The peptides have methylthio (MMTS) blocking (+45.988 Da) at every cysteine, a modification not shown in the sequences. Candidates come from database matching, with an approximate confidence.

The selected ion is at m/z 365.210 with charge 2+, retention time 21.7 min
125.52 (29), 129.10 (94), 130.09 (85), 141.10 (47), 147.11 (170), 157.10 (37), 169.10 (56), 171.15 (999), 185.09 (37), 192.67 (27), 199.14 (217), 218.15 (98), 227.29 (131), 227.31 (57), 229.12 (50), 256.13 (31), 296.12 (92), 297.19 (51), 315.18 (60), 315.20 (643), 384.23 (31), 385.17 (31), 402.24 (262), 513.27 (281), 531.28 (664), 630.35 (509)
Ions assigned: {"147.11": "y1 +K", "218.15": "y2 +A", "315.20": "y3 +P", "402.24": "y4 +S", "531.28": "y5 +E", "630.35": "y6 +V", "199.14": "b2 +VV", "129.10": "y1-18", "130.09": "y1-17", "297.19": "y3-18", "384.23": "y4-18", "513.27": "y5-18", "171.15": "a2", "141.10": "int PA-28", "157.10": "int SP-28", "169.10": "int PA", "185.09": "int SP", "229.12": "int VE", "256.13": "int SPA", "385.17": "int ESPA"}
Call: VVESPAK
Confidence: 99%
Other contenders: nothing close
Molecular formula: C32H56N8O11 | Calculated monoisotopic mass: 728.4069 Da | Bond coverage: 6 of 6 | Order taken from the database: none

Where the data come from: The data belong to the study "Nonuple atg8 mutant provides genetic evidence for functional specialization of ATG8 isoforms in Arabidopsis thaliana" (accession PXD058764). Biological source: Arabidopsis thaliana. Recorded for this sample: strain: Col-0; material: seedlings, 7-day-old; extract: streptavidin pull-down of biotinylated proteins, on-bead trypsin digest. Digestion: trypsin. Mass spectrometer: Orbitrap Exploris 480. Fragmentation method: HCD.